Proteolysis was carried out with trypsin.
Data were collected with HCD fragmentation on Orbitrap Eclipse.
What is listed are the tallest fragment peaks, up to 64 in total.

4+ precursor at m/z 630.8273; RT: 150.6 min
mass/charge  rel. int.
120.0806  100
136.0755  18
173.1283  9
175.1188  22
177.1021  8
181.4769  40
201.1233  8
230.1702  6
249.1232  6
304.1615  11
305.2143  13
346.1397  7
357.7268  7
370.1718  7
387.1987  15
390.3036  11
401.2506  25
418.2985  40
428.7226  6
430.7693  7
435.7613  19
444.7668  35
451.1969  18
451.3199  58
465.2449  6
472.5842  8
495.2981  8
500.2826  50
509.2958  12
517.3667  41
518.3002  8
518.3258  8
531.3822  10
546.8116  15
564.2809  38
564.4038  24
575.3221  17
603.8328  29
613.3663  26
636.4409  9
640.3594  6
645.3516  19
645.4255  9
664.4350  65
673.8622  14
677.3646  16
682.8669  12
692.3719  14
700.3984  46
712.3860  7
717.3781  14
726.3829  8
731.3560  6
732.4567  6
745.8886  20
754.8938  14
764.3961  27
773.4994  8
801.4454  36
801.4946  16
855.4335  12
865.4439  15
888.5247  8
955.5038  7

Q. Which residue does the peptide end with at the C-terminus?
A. That is arginine (R).

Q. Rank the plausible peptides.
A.
1. [TMTpro]-LVFHSFGGGTGSGFTSLLM[Oxidation]ER: almost certain

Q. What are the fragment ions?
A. 120.08: immonium F; 173.13: int. SL-CO; 175.12: y1; 201.12: int. SL; 249.12: int. FT; 304.16: y2; 305.21: cleaved tag; 387.20: y3-CH4SO; 390.30: a1; 401.25: b4^2; 418.30: b1; 435.76: b5-H2O^2; 444.77: b5^2; 451.20: y3; 500.28: y4-CH4SO; 509.30: b6-H2O^2; 517.37: b2; 518.30: b6^2; 546.81: b7^2; 564.28: y4; 575.32: b8^2; 603.83: b9^2; 613.37: y5-CH4SO; 636.44: a3; 645.35: b10-H2O^2; 664.44: b3; 673.86: b11-H2O^2; 677.36: y5; 682.87: b11^2; 700.40: y6-CH4SO; 717.38: b12-H2O^2; 726.38: b12^2; 745.89: b13-H2O^2; 754.89: b13^2; 764.40: y6; 773.50: a4; 801.45: y7-CH4SO; 801.49: b4; 865.44: y7; 888.52: b5